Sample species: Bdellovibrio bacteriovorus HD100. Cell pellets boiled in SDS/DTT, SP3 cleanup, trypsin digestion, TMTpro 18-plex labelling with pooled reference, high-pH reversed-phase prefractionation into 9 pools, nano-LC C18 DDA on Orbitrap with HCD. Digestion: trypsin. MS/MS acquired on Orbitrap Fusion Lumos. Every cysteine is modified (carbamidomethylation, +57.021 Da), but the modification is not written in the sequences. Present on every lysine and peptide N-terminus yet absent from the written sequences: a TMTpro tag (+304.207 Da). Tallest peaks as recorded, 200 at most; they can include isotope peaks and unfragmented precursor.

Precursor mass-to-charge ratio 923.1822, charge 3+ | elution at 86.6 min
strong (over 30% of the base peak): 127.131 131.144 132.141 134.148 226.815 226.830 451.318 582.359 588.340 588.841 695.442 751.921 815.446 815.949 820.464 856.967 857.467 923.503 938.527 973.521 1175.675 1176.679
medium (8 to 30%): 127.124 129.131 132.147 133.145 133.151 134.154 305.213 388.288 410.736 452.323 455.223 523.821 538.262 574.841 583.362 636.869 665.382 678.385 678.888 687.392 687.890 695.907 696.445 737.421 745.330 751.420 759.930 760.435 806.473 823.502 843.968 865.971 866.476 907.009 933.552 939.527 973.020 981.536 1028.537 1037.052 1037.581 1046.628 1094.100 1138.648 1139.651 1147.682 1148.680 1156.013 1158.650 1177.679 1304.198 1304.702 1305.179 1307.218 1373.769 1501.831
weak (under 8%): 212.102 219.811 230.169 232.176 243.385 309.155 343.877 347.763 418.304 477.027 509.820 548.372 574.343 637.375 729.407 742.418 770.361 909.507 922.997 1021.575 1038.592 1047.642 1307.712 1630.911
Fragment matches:
| m/z | ion |
|---|---|
| 451.318 | y1 +K |
| 582.359 | y2 +M |
| 695.442 | y3 +L |
| 823.502 | y4 +Q |
| 938.527 | y5 +D |
| 1138.648 | y7 +TV |
| 820.464 | b4 |
| 410.736 | b4++ |
| 933.552 | b5 +I |
| 1046.628 | b6 +L |
| 523.821 | b6++ |
| 1175.675 | b7 +E |
| 588.340 | b7++ |
| 636.869 | b8++ +P |
| 1373.769 | b9 +T |
| 687.392 | b9++ |
| 1501.831 | b10 +Q |
| 751.420 | b10++ |
| 815.446 | b11++ +Q |
| 865.971 | b12++ +T |
| 973.020 | b14++ +VD |
| 1037.052 | b15++ +Q |
| 806.473 | y4-NH3 |
| 574.343 | b2-H2O |
| 1158.650 | b7-NH3 |
| 678.385 | b9-H2O++ |
| 742.418 | b10-H2O++ |
| 856.967 | b12-H2O++ |
| 1028.537 | b15-NH3++ |
| 1147.682 | a7 |
| 455.223 | internal PTQQ |
| 305.213 | intact tag |
| 127.124 | tag reporter |
| 127.131 | tag reporter |
| 129.131 | tag reporter |
| 131.144 | tag reporter |
| 132.141 | tag reporter |
| 132.147 | tag reporter |
| 133.145 | tag reporter |
| 133.151 | tag reporter |
| 134.148 | tag reporter |
| 134.154 | tag reporter |
| 452.323 | y1 M+1 |
| 583.362 | y2 M+1 |
| 588.841 | b7++ M+1 |
| 637.375 | b8++ M+1 |
| 678.888 | b9-H2O++ M+1 |
| 687.890 | b9++ M+1 |
| 696.445 | y3 M+1 |
| 751.921 | b10++ M+1 |
| 815.949 | b11++ M+1 |
| 857.467 | b12-H2O++ M+1 |
| 866.476 | b12++ M+1 |
| 939.527 | y5 M+1 |
| 973.521 | b14++ M+1 |
| 1139.651 | y7 M+1 |
| 1148.680 | a7 M+1 |
| 1176.679 | b7 M+1 |
| 1177.679 | b7 M+2 |
Peptide: RMLDILEPTQQTVDQLMK
Est. probability: 99%
Modifications: only the fixed ones
Chemical formula: C108[13C]14H209N27[15N]4O36S2
Monoisotopic mass: 2766.5269 Da
Explained intensity: 74%
Backbone bonds with an ion: 14 of 17
Source protein: Small ribosomal subunit protein uS10 (rpsJ, Q6MJ14)
Organism: Bdellovibrio bacteriovorus
Order not shown by the fragments: R1-D4